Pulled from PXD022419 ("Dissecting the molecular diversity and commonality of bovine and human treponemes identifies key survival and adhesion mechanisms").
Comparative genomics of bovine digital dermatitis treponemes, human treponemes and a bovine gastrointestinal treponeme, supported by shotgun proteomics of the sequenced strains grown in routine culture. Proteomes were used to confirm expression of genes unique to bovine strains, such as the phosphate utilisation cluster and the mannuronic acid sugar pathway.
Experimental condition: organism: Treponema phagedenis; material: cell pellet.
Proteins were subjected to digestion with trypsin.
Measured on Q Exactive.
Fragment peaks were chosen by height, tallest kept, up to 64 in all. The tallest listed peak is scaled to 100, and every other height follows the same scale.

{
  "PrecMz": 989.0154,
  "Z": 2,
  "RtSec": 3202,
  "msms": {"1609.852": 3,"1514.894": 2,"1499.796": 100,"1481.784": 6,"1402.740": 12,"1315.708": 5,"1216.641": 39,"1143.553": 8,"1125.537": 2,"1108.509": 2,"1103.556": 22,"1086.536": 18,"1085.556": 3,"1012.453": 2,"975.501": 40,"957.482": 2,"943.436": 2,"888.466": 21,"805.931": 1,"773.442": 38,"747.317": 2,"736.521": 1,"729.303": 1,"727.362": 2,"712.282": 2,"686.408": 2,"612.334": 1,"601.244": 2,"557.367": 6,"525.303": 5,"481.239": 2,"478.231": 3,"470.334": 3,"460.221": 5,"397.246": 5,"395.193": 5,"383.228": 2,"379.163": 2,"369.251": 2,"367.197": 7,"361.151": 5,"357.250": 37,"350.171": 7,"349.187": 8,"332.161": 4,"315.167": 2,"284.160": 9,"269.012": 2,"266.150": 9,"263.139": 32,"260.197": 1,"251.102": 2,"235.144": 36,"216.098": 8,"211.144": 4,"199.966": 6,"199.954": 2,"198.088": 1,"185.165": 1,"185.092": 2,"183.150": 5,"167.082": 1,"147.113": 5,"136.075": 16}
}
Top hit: VYSQPSVLQSS(+27.99)SESLPIK
Estimated confidence: leaning, 80%
Runners-up: VYSQPSVLQSSS(+27.99)ESLPIK [doubtful, 5%]
Precursor neutral mass: 1976.016 Da
Fragment annotation (top candidate): 1499.796 y14 | 975.501 y9 | 1216.641 y11 | 773.442 y7 | 357.250 y3 | 235.144 a2 | 263.139 b2 | 1103.556 y10 | 888.466 y8 | 1086.536 y10-NH3 | 136.075 immonium Y | 1402.740 y13 | 266.150 PSV-H2O internal | 284.160 PSV internal | 216.098 SQ internal | 350.171 b3 | 1481.784 y14-H2O | 557.367 y5 | 147.113 y1 | 183.150 LP-CO internal | 397.246 PSVL internal | 460.221 b4-H2O | 361.151 YSQ-H2O internal | 1315.708 y12 | 525.303 PSVLQ internal | 211.144 LP internal | 332.161 b3-H2O | 1609.852 y15-H2O | 1085.556 y10-H2O | 478.231 b4 | 470.334 y4 | 185.092 PS internal | 686.408 y6 | 251.102 YS internal | 957.482 y9-H2O | 379.163 YSQ internal | 612.334 PSVLQS internal | 198.088 SQ-H2O internal | 167.082 PS-H2O internal | 260.197 y2